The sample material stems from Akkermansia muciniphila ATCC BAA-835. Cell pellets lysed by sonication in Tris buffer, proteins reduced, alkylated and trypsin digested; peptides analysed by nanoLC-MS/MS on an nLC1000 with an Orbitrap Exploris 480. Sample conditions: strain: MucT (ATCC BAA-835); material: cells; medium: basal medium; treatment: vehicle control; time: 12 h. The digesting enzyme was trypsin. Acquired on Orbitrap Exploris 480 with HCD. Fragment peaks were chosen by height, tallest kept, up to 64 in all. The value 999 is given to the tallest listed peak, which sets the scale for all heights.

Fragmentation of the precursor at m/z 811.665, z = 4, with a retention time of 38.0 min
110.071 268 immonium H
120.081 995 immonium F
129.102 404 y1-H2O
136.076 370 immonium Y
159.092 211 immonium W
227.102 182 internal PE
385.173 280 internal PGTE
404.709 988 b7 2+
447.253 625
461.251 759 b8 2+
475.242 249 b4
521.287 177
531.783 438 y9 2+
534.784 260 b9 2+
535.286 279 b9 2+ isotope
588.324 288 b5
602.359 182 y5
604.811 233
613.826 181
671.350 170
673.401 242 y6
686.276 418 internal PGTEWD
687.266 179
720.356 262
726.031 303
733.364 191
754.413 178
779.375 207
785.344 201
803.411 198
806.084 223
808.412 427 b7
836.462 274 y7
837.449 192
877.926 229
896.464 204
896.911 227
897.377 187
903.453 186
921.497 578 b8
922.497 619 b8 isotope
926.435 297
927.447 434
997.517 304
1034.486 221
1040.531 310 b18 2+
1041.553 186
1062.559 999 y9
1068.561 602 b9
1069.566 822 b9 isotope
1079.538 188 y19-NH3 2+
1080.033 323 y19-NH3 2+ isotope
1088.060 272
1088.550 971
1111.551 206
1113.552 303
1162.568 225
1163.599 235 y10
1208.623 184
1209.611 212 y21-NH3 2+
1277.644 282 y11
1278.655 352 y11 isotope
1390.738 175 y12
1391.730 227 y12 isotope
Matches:
1. HISHLYGLFPGTEWDVLNTPEYAEAVRK via the M+1 peak [0.15]
2. HISHLYGLFPGTEWDVLN[Deamidated]TPEYAEAVRK [0.15]